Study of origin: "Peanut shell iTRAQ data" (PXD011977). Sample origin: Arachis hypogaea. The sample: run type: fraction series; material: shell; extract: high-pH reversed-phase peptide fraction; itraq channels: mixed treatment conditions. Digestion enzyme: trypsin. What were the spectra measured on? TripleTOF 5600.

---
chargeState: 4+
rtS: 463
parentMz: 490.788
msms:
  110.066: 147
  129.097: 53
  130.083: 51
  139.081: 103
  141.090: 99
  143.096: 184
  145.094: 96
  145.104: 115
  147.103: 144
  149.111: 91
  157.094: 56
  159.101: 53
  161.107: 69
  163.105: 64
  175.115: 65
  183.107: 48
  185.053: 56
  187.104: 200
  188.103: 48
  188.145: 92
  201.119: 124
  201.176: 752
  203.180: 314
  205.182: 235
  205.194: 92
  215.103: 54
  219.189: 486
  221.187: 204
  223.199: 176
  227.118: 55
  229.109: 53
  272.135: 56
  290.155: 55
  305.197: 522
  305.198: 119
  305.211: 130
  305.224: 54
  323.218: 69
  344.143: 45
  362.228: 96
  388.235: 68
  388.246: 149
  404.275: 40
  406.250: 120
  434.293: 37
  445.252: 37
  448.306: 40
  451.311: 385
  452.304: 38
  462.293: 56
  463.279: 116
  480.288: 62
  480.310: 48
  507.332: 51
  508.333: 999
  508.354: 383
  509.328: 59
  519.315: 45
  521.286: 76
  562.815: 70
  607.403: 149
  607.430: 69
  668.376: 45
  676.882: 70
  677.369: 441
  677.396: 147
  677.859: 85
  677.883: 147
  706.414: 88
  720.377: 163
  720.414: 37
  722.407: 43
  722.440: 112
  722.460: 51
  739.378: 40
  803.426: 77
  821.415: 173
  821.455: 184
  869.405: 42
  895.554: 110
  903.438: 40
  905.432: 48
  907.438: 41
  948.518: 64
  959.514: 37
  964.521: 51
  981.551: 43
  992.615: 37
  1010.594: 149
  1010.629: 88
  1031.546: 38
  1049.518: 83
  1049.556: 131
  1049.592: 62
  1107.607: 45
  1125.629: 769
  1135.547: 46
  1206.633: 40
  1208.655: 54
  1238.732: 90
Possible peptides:
1) (+304.21)-TGK(+304.21)DDIDVGK(+304.21) (99%)
Calculated mass: 1959.1405 Da
Share of listed intensity explained: 30%
Bond coverage: 8 of 9
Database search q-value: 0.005
Organism: Arachis hypogaea
Stretches of unproven order: K3-D4
Fragment matches:
ion	m/z
tag ion	305.21
internal-DDI	344.14
b1	406.25
y1-NH3	434.29
y1	451.31
b2	463.28
y2	508.33
y3	607.40
b7-H2O++	668.38
b7++	677.37
internal-GK(+304.21)DD	720.38
y4	722.44
b4-H2O	992.62
b4	1010.59
b5-H2O	1107.61
b5	1125.63
b6	1238.73